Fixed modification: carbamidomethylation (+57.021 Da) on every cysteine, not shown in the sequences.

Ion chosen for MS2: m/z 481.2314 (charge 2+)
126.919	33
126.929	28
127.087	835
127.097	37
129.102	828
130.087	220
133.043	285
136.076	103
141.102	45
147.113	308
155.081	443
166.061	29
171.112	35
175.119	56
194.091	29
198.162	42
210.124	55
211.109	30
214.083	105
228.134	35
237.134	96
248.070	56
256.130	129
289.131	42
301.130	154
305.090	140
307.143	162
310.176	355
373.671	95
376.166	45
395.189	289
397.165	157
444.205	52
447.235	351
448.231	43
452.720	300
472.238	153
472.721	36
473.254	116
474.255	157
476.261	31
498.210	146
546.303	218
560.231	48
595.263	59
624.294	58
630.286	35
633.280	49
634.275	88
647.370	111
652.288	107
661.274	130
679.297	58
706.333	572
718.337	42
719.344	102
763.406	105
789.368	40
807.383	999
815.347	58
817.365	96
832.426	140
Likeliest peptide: GPTCVHYK
Match probability: 0.99
Error: -0.5 ppm
Share of listed intensity explained: 75%
Bond coverage: 7 of 7
Explained peaks: 147.11: y1; 310.18: y2; 447.24: y3; 546.30: y4; 706.33: y5; 807.38: y6; 452.72: y7++; 155.08: b2; 256.13: b3; 652.29: b6; 815.35: b7; 129.10: y1-H2O; 130.09: y1-NH3; 789.37: y6-H2O; 395.19: y6-H2O++; 444.21: y7-NH3++; 634.28: b6-H2O; 127.09: a2; 228.13: a3; 624.29: a6; 472.72: prec-NH3++; 237.13: internal VH; 301.13: internal HY; 397.17: internal CVH; 498.21: internal TCVH; 560.23: internal CVHY; 595.26: internal PTCVH; 133.04: immonium C(cam); 136.08: immonium Y

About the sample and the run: Digestion enzyme: trypsin. Fragmentation was done with HCD.